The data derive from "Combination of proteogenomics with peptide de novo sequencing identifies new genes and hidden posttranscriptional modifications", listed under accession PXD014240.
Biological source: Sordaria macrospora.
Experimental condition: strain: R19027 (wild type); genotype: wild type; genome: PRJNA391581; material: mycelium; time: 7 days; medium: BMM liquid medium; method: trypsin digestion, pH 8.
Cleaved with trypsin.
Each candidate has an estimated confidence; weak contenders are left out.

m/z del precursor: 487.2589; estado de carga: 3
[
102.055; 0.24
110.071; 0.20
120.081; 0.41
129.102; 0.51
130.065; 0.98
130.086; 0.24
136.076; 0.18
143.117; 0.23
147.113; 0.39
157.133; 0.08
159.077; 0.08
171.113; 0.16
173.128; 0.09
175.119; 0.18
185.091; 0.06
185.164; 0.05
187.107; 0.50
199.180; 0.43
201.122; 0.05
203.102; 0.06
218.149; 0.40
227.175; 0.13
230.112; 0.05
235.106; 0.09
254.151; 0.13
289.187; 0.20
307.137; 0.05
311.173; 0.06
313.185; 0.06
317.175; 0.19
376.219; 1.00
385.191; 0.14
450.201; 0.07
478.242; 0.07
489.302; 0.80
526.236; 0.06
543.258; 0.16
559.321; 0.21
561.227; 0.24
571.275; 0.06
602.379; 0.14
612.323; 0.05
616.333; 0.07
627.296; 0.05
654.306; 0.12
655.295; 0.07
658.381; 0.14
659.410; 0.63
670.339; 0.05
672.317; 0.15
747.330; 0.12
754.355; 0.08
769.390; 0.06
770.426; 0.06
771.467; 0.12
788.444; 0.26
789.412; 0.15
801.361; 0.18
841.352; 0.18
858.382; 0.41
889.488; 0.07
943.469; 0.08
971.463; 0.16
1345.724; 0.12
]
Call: NNRWTEGLISAAK
How sure: 99%
Precursor error: -2.1 ppm
Share of listed intensity explained: 61%
Bond coverage: 12 of 12
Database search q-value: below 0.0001
Fragment ions: 102.055 = E immonium | 129.102 = y1-H2O | 130.086 = y1-NH3 | 143.117 = int GL-CO | 147.113 = y1 | 159.077 = int SA | 171.113 = int GL | 199.180 = int LI-CO | 201.122 = y2-NH3 | 218.149 = y2 | 227.175 = int LI | 230.112 = int SAA | 289.187 = y3 | 376.219 = y4 | 385.191 = b3 | 489.302 = y5 | 571.275 = b4 | 602.379 = y6 | 616.333 = y11²⁺ | 654.306 = b5-H2O | 655.295 = b5-NH3 | 659.410 = y7 | 672.317 = b5 | 770.426 = y8-H2O | 788.444 = y8 | 801.361 = b6 | 841.352 = b7-NH3 | 858.382 = b7 | 889.488 = y9 | 943.469 = a8 | 971.463 = b8 | 1345.724 = y12